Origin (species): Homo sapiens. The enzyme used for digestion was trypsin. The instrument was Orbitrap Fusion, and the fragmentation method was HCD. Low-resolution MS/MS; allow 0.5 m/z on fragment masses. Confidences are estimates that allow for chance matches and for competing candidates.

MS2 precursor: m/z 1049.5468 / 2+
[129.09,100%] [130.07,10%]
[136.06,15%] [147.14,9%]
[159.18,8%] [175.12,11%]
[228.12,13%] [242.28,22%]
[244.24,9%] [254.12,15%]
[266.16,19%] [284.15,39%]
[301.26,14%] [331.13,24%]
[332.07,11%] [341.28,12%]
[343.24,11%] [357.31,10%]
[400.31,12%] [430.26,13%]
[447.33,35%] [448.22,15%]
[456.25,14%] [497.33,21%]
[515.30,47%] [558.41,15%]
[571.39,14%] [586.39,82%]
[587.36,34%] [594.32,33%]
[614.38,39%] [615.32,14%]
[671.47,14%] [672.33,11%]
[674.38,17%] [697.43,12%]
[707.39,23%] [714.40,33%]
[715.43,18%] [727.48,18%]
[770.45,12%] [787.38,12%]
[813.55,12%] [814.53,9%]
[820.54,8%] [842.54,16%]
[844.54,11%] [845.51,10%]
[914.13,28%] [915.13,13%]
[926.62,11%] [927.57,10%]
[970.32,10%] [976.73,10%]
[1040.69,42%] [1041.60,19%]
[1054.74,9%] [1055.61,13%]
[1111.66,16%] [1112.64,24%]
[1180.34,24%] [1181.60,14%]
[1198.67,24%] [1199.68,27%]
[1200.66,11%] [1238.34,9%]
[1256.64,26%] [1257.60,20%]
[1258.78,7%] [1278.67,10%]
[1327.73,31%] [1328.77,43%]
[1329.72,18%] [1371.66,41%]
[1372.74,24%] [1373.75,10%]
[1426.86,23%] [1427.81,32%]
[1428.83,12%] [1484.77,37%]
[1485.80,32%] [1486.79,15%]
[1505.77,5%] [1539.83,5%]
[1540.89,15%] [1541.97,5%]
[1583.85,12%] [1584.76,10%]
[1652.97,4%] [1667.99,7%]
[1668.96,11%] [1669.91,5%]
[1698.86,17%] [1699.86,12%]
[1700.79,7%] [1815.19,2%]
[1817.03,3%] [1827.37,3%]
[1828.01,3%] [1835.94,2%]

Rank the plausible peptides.
ASIKDVLDSEGYLLFYHK
Posterior probability: 99%
Lower-ranked matches: none

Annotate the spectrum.
129.09 = y1-H2O+ | 136.06 = imm. Y | 147.14 = y1+ | 159.18 = b2+ | 244.24 = a3+ | 254.12 = b3-H2O+ | 266.16 = y2-H2O+ | 284.15 = y2+ | 400.31 = b4+ | 430.26 = y3-NH3+ | 447.33 = y3+ | 497.33 = b5-H2O+ | 515.30 = b5+ | 558.41 = b11++ | 586.39 = a6+ | 594.32 = y4+ | 614.38 = b6+ | 615.32 = b6+ M+1 | 707.39 = y5+ | 727.48 = b7+ | 820.54 = y6+ | 842.54 = b8+ | 914.13 = y15++ | 976.73 = b17++ | 1040.69 = precursor-H2O++ | 1256.64 = y10+ | 1257.60 = y10+ M+1 | 1278.67 = b12+ | 1371.66 = y11+ | 1372.74 = y11+ M+1 | 1484.77 = y12+ | 1485.80 = y12+ M+1 | 1583.85 = y13+ | 1584.76 = y13+ M+1 | 1698.86 = y14+ | 1699.86 = y14+ M+1